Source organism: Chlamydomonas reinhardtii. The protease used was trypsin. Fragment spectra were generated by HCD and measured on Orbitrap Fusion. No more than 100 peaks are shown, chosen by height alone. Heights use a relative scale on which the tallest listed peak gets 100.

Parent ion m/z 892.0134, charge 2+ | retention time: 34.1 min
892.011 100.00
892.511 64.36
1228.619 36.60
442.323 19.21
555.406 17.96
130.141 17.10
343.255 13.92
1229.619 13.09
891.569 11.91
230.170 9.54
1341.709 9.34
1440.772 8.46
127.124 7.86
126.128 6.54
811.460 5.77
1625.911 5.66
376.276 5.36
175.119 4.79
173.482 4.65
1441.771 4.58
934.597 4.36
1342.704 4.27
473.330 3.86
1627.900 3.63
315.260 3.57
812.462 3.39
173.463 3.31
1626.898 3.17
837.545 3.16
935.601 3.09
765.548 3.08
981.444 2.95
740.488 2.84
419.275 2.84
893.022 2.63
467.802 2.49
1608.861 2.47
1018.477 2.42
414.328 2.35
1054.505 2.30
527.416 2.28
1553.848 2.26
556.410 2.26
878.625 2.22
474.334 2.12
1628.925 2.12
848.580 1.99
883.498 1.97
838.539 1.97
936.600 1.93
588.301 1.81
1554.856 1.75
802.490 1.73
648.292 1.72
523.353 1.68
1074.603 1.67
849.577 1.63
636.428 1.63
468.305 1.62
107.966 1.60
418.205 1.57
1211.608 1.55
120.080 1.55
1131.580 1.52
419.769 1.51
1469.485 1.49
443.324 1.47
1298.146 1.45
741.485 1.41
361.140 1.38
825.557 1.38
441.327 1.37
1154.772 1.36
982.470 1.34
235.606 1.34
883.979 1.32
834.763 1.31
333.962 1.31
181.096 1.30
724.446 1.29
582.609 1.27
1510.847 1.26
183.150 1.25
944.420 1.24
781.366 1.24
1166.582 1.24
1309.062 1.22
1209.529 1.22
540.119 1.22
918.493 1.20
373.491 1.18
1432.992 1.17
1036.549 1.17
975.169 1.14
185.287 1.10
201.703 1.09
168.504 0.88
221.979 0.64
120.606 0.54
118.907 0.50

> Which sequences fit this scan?
(+229.16)-LVIPILQETEQDR - 0.99

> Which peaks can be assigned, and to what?
tag reporter (126.13), tag reporter (127.12), tag reporter (130.14), y1+ (175.12), cleaved tag (230.17), a1+ (315.26), b1+ (343.26), a2+ (414.33), y3+ (418.21), b2+ (442.32), b2+ isotope (443.32), a3+ (527.42), b3+ (555.41), b3+ isotope (556.41), y5+ (648.29), b5+ (765.55), b6+ (878.63), precursor-NH3++ (883.50), precursor++ (892.01), precursor++ isotope (892.51), y8+ (1018.48), y9+ (1131.58), y10-NH3+ (1211.61), y10+ (1228.62), y10+ isotope (1229.62), y11+ (1341.71), y11+ isotope (1342.70), y12+ (1440.77), y12+ isotope (1441.77)

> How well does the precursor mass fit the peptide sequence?
The deviation from the calculated m/z of 892.0118 is +1.8 ppm.

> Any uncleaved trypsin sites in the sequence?
Zero.